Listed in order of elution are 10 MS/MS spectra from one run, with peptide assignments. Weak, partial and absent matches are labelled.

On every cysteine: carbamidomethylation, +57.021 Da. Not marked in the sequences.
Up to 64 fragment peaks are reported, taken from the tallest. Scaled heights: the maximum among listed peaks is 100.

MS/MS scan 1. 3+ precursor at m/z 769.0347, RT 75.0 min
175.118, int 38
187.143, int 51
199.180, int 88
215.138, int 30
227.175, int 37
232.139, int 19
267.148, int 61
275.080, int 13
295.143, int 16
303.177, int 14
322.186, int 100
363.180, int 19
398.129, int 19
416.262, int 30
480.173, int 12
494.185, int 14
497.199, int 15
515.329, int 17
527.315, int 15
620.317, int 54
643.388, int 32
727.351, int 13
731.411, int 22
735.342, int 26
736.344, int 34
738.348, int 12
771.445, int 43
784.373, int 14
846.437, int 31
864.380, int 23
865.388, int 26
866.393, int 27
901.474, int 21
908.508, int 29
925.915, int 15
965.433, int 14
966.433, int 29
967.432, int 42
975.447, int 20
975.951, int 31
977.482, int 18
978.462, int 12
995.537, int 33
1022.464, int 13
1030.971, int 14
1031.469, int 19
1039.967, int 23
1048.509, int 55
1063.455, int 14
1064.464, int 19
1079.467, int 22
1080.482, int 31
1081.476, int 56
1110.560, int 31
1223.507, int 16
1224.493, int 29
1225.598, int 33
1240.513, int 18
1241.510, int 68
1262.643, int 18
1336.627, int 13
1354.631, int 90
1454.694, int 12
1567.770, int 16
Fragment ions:
mz,ion
175.118,y1 +R
303.177,y2 +Q
416.262,y3 +I
515.329,y4 +V
643.388,y5 +Q
771.445,y6 +Q
908.508,y7 +H
995.537,y8 +S
1110.560,y9 +D
1225.598,y10 +D
1354.631,y11 +E
727.351,y12++ +V
784.373,y13++ +N
925.915,y16++ +N(-17.03)GE
975.447,y17++ +V
1039.967,y18++ +E
227.175,b2 +II
1336.627,y11-H2O
966.433,y17-H2O++
1030.971,y18-H2O++
1031.469,y18-NH3++
199.180,a2
398.129,N(-17.03)GEN internal
975.951,y17++ M+1
Best match: IIEVN(-17.03)GENVEDDSHQQVIQR
Certainty: unlikely, 35%
Next best: anything else (likely, 65%)

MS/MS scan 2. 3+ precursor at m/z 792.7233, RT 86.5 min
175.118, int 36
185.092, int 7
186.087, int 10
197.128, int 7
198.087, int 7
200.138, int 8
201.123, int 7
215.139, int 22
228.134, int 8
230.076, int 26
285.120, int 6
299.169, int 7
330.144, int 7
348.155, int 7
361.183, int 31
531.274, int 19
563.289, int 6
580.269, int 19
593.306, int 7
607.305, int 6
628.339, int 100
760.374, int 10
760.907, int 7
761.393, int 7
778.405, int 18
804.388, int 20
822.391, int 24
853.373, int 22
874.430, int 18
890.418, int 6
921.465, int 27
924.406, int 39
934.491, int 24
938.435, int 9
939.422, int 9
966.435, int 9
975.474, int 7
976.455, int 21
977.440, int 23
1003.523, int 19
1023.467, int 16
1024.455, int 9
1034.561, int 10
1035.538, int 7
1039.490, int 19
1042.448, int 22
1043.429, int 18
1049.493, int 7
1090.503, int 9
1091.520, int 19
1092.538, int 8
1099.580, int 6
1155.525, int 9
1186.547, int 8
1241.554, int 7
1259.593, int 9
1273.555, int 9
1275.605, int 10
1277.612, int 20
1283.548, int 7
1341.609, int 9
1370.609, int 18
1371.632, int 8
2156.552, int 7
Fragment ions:
mz,ion
175.118,y1 +R
361.183,y3 +AD
628.339,y6 +PGI
938.435,y8 +M(+15.99)Y
1039.490,y9 +T
1341.609,y13
607.305,b5
822.391,b7 +NT
921.465,b8 +V
1034.561,b9 +L
1277.612,y13-CH4SO
804.388,b7-H2O
Best match: KDLYSNTVLSGGTTM(+15.99)YPGIADR as its M+1 isotope
Certainty: probable, 90%
Intensity explained: 33% | Bond coverage: 9 of 21 | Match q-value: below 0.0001

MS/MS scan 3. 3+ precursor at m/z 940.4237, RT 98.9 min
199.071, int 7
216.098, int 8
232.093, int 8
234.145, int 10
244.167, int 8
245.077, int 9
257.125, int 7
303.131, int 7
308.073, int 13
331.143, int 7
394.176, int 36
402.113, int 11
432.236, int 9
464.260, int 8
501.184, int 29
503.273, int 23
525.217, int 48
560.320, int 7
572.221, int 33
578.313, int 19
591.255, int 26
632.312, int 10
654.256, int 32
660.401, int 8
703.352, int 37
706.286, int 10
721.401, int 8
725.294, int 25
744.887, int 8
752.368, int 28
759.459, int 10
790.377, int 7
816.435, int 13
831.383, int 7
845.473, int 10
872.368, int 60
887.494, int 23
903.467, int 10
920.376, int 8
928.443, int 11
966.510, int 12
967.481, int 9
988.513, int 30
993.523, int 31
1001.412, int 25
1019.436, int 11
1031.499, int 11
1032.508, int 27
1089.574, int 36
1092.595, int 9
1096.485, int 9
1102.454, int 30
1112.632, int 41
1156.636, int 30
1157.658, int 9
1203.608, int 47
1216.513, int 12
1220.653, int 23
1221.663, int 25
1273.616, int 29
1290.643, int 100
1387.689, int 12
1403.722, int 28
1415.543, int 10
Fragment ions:
mz,ion
234.145,y2 +SK
394.176,y3 +C
525.217,y4 +M
654.256,y5 +E
725.294,y6 +A
872.368,y7 +F
1001.412,y8 +E
1102.454,y9 +T
1216.513,y10 +N
232.093,b3 +SSG
303.131,b4 +A
752.368,b8
1273.616,b13
1415.543,y12-NH3
216.098,SGA internal
257.125,GAQ internal
Best match: SSGAQAIHPGYGFLSENTEFAEMCSK as its M+1 isotope
Certainty: confident, 98%
Intensity explained: 30% | Bond coverage: 13 of 25 | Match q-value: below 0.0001

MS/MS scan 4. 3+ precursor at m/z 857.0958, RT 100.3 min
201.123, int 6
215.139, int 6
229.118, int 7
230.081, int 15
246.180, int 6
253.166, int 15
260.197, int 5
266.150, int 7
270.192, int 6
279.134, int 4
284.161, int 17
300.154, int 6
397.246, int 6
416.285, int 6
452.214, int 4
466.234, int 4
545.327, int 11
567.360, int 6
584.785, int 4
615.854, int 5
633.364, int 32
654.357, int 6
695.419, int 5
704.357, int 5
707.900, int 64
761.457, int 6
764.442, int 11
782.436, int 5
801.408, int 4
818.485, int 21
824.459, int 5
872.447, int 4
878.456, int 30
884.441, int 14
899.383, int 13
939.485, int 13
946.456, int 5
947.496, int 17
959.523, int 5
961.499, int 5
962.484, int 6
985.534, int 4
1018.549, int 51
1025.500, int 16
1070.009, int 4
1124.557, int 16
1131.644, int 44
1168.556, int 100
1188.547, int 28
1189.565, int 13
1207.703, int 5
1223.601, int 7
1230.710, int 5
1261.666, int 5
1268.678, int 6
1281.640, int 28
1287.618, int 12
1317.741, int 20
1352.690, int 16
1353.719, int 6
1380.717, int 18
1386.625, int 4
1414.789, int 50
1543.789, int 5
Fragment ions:
mz,ion
246.180,y2 +VK
416.285,y4 +GI
545.327,y5 +E
878.456,y8 +GFE
1025.500,y9 +M(+15.99)
1188.547,y10 +Y
1287.618,y11 +V
270.192,b2 +IR
567.360,b5 +PTV
695.419,b6 +Q
824.459,b7 +E
939.485,b8 +D
1168.556,b11 +GGD
584.785,b11++
1281.640,b12 +I
1380.717,b13 +V
1543.789,b14 +Y
961.499,y9-CH4SO
1124.557,y10-CH4SO
253.166,b2-NH3
300.154,EGI internal
Best match: IRPTVQEDGGDIVYM(+15.99)GFEEGIVK as its M+1 isotope
Certainty: confident, 99%
Intensity explained: 39% | Bond coverage: 13 of 22 | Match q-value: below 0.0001

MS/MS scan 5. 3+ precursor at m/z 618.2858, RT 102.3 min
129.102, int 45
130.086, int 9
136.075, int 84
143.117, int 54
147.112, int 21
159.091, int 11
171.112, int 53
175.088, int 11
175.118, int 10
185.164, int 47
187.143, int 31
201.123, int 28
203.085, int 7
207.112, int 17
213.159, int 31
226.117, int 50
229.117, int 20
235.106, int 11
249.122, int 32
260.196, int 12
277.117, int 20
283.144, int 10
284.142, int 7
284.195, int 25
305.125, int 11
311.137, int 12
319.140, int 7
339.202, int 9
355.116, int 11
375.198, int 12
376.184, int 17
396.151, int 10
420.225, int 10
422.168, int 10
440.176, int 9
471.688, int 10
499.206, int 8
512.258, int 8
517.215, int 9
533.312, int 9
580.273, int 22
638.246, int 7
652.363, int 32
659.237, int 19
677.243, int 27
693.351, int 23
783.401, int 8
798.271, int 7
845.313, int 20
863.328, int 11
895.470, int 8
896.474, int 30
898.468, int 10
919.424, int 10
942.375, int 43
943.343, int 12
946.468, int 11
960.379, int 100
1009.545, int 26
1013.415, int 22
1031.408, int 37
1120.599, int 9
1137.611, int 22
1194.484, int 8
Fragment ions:
mz,ion
147.112,y1 +K
517.215,y4 +GH(+15.99)C
677.243,y5 +C
863.328,y6 +W
960.379,y7 +P
1031.408,y8 +A
1194.484,y9 +Y
171.112,b2 +AV
284.195,b3 +L
129.102,y1-H2O
130.086,y1-NH3
499.206,y4-H2O
943.343,y7-NH3
143.117,a2
376.184,VEF internal
422.168,EFY-H2O internal
440.176,EFY internal
136.075,Y immonium
159.091,W immonium
Best match: AVLVEFYAPWCGH(+15.99)CK
Certainty: likely, 75%
Next best: anything else (unlikely, 25%)

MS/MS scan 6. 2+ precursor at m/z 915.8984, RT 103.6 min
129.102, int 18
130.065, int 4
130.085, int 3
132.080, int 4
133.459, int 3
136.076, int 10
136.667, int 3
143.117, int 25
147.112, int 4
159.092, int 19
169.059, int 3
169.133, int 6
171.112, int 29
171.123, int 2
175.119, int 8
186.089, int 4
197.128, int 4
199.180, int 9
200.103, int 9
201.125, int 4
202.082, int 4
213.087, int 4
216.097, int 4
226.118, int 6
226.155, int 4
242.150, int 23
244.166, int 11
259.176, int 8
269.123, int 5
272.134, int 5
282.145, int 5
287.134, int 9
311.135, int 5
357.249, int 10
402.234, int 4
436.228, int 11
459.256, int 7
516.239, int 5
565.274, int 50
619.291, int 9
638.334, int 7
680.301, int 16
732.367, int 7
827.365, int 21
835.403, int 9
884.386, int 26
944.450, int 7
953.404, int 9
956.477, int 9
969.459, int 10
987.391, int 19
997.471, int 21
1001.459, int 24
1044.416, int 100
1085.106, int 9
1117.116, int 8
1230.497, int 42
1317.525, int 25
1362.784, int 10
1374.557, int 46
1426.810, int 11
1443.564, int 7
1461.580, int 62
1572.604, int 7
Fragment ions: no assignments
Best match: unassigned

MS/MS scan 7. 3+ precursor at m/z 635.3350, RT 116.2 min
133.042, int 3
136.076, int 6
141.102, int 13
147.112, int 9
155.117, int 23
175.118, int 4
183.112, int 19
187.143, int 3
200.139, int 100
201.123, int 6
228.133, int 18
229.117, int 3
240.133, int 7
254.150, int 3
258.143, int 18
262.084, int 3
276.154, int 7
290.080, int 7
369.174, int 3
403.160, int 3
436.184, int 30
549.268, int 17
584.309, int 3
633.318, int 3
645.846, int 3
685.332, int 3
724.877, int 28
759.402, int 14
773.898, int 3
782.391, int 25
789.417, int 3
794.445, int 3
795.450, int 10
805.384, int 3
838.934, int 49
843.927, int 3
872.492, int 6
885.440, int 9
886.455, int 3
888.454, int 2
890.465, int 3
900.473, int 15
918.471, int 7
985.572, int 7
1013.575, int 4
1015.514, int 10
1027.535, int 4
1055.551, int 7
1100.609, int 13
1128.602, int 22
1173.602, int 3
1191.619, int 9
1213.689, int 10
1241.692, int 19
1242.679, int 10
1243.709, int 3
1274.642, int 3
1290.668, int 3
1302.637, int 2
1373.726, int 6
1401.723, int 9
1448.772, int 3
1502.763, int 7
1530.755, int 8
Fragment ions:
mz,ion
147.112,y1 +K
276.154,y2 +E
436.184,y3 +C
549.268,y4 +L
759.402,y6 +PI
888.454,y7 +E
1191.619,y9 +FR
645.846,y10++ +V
724.877,y12++ +GT
782.391,y13++ +N(+0.98)
838.934,y14++ +L
228.133,b2 +NI
258.143,y2-H2O
1173.602,y9-H2O
1373.726,y11-H2O
200.139,a2
183.112,TV-H2O internal
201.123,TV internal
229.117,LN(+0.98) internal
262.084,CE-CO internal
290.080,CE internal
403.160,LCE internal
133.042,C(cam) immonium
Best match: NILN(+0.98)GTVFREPILCEK
Certainty: confident, 99%
Intensity explained: 58% | Bond coverage: 11 of 15 | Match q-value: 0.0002

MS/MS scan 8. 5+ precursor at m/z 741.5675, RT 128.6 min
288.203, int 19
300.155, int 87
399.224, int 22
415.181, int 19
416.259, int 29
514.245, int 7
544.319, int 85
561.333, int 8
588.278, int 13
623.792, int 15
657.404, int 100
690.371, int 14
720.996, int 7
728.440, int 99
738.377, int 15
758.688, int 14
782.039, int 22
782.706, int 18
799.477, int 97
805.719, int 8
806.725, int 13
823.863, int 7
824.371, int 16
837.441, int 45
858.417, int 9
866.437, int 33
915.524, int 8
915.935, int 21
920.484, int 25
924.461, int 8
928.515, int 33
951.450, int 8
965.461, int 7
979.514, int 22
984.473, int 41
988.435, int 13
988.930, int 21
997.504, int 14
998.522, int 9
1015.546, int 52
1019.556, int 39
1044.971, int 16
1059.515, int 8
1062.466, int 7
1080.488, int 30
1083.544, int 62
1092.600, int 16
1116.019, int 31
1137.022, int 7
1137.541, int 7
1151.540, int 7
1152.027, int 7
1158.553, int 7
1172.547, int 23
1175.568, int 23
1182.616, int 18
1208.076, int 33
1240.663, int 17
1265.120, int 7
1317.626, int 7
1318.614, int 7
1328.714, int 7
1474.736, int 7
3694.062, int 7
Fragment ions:
mz,ion
288.203,y2 +IR
416.259,y3 +Q
544.319,y4 +Q
657.404,y5 +L
728.440,y6 +A
799.477,y7 +A
928.515,y8 +E
1015.546,y9 +S
1175.568,y10 +C
300.155,b3 +LAD
415.181,b4 +D
514.245,b5 +V
1080.488,b21++
1137.022,b22++ +L
1172.547,b23++ +A
782.039,b23+++
1208.076,b24++ +A
805.719,b24+++
998.522,y9-NH3
1158.553,y10-NH3
1151.540,b11-H2O
Best match: LADDVDLEQVASETHGHVGADLAALCSEAALQQIR as its M+1 isotope
Certainty: probable, 90%
Intensity explained: 53% | Bond coverage: 16 of 34 | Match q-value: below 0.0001

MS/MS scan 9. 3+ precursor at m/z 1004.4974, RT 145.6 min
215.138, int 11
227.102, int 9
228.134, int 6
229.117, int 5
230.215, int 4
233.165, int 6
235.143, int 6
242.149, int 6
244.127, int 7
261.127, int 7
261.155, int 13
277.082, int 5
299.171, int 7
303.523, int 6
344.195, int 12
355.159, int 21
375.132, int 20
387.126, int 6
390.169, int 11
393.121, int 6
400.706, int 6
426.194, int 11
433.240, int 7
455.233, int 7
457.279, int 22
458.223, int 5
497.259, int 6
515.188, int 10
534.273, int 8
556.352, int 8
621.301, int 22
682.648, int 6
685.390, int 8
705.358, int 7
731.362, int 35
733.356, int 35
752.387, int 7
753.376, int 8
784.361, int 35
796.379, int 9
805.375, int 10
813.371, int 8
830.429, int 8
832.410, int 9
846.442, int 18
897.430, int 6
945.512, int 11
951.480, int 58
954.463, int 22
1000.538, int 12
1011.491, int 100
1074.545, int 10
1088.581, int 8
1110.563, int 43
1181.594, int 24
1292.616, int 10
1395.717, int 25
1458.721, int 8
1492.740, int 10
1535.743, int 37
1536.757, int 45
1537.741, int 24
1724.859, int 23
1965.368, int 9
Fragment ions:
mz,ion
261.155,y2 +NK
534.273,y4 +CL
621.301,y5 +S
784.361,y6 +Y
954.463,y8 +GI
1011.491,y9 +G
1110.563,y10 +V
1181.594,y11 +A
1535.743,y14 +PEQ
261.127,b2 +IM(+15.99)
390.169,b3 +E
733.356,b6 +PVF
846.442,b7 +L
945.512,b8 +V
1074.545,b9 +E
244.127,y2-NH3
1292.616,y12-NH3
705.358,a6
227.102,EP internal
228.134,LN internal
229.117,VE internal
242.149,IQ internal
277.082,M(+15.99)E internal
299.171,QAV internal
344.195,PVF internal
355.159,PEQ internal
426.194,PEQA internal
457.279,PVFL internal
515.188,QCPE internal
556.352,PVFLV internal
685.390,PVFLVE internal
1536.757,y14 M+1
Best match: IM(+15.99)EPVFLVEIQCPEQAVGGIYSCLNK as its M+1 isotope
Certainty: confident, 98%
Intensity explained: 61% | Bond coverage: 15 of 25 | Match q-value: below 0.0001

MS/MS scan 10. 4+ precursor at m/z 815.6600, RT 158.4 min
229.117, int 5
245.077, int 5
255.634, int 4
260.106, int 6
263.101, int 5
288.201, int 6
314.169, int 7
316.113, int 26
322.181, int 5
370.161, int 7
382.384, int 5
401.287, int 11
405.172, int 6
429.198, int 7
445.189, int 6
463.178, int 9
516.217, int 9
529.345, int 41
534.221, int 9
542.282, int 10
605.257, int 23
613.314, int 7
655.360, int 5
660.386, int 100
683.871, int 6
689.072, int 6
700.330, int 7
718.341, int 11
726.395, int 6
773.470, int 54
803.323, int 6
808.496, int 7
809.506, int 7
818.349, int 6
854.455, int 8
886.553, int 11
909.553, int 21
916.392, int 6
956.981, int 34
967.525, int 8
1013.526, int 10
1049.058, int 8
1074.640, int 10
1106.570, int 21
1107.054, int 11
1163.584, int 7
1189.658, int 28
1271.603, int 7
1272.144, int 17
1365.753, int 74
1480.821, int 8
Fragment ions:
mz,ion
288.201,y2 +LR
401.287,y3 +L
529.345,y4 +Q
660.386,y5 +M
773.470,y6 +I
886.553,y7 +L
1074.640,y9 +ST
1189.658,y10 +D
1480.821,y12 +YK
956.981,y16++
1013.526,y17++ +L
1049.058,y18++ +A
1106.570,y19++ +D
405.172,b4
534.221,b5 +E
605.257,b6 +A
718.341,b7 +I
322.181,y5-NH3++
700.330,b7-H2O
229.117,LD internal
245.077,DE internal
260.106,MQ internal
263.101,FD internal
314.169,EAI internal
316.113,DEA internal
429.198,DEAI internal
445.189,SELD internal
Best match: AAFDEAISELDALSEESYKDSTLIMQLLR as its M+1 isotope
Certainty: confident, 99%
Intensity explained: 64% | Bond coverage: 17 of 28 | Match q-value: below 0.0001

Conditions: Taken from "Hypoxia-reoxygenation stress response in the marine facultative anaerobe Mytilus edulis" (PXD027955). The sample derives from Mytilus edulis. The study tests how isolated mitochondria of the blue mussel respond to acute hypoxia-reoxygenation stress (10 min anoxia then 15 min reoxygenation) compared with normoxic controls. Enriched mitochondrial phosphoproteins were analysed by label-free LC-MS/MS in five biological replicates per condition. Cleaved with trypsin. The data come from Q Exactive.